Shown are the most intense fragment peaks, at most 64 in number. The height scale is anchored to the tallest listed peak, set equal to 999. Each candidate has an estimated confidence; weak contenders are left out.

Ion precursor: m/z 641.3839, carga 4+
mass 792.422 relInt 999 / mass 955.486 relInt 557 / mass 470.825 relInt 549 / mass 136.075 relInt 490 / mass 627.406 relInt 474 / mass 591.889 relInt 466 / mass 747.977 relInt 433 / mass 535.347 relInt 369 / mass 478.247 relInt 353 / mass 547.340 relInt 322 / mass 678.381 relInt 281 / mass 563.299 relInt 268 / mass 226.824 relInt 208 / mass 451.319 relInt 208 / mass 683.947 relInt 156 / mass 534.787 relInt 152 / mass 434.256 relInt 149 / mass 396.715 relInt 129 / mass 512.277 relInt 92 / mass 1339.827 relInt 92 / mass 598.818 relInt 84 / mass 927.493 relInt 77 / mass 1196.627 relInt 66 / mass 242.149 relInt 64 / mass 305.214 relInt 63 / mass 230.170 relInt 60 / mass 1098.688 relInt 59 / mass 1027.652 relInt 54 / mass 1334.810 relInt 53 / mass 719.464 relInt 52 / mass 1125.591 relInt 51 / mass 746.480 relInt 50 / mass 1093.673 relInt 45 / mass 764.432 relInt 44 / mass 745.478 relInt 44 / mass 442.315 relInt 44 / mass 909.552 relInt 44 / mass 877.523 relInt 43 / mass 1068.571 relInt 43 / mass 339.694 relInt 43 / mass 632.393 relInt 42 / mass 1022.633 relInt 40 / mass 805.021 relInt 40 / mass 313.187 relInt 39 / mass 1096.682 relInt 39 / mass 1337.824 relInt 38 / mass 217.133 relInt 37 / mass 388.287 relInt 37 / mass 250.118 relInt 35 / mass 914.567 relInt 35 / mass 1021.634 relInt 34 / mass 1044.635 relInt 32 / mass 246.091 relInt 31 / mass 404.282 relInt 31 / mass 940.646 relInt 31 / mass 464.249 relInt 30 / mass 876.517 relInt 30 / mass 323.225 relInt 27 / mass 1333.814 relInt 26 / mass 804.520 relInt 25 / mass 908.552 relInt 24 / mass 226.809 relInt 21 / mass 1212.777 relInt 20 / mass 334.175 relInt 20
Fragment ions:
- imm. Y, 136.075
- IGA internal, 242.149
- MN internal, 246.091
- intact tag, 305.214
- GALA internal, 313.187
- YIG internal, 334.175
- b1, 434.256
- y2^2+, 442.315
- y1, 451.319
- y3^2+, 470.825
- y4^2+, 535.347
- b2, 547.340
- y5^2+, 591.889
- y6^2+, 627.406
- b3, 678.381
- y7^2+, 683.947
- y8^2+, 719.464
- y9^2+, 747.977
- a4, 764.432
- b4, 792.422
- y10^2+, 804.520
- y10^2+ M+1, 805.021
- a5, 927.493
- y3, 940.646
- b5, 955.486
- b6, 1068.571
- b7, 1125.591
- b8, 1196.627
Best candidate: [TMTpro]-EIMNYIGALALEGK[TMTpro]K[TMTpro]
How sure: 99%
Calculated monoisotopic mass: 2561.5073 Da | Precursor error: -0.3 ppm | Matched intensity: 71% | Bond coverage: 14 of 14 | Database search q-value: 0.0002 | From protein: Serine protein kinase (prkA, Q6MR70) | Protein positions: 597-611 | Species: Bdellovibrio bacteriovorus | Observed mass: 2561.506 Da | Order not fixed by the main ion series: none

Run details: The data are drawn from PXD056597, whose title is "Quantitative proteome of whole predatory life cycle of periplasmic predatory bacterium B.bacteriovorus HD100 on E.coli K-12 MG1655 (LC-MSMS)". Taxonomy: Bdellovibrio bacteriovorus HD100. enzyme=trypsin. Measurements were performed with Orbitrap Fusion Lumos as the instrument.